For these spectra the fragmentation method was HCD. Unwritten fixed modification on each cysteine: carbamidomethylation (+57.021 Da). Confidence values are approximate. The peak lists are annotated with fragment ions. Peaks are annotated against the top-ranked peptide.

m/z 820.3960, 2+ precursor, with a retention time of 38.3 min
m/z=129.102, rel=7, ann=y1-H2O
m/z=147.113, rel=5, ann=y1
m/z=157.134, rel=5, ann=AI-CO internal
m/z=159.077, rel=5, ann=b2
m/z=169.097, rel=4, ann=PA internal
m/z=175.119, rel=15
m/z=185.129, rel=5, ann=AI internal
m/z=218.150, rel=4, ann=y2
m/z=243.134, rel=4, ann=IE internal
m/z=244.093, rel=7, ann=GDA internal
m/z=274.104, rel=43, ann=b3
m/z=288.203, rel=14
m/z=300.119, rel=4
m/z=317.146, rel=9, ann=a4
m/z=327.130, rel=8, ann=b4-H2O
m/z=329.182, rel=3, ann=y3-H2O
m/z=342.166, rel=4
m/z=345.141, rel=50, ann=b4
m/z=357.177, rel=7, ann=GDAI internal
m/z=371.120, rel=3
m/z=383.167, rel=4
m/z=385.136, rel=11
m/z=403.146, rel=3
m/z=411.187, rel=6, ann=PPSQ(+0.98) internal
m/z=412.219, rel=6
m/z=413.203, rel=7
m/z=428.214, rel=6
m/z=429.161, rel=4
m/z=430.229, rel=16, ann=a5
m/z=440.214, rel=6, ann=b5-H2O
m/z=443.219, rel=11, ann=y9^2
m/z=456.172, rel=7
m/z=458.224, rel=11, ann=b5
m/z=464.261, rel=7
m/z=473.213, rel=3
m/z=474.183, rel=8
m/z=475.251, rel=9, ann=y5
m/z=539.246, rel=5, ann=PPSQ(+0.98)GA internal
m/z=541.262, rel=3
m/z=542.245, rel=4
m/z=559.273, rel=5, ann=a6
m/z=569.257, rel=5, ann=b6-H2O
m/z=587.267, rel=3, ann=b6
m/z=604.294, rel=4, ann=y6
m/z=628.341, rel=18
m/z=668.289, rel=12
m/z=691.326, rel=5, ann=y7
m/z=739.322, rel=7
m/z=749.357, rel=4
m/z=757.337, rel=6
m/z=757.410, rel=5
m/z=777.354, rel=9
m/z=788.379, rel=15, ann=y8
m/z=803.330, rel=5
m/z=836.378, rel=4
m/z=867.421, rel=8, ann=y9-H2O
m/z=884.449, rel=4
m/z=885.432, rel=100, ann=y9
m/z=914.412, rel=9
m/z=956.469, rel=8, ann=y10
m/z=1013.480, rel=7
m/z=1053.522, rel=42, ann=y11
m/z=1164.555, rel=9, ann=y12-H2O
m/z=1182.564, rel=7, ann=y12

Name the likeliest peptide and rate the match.
1. TGDAIEPAPPSQ(+0.98)GAEAK (99%)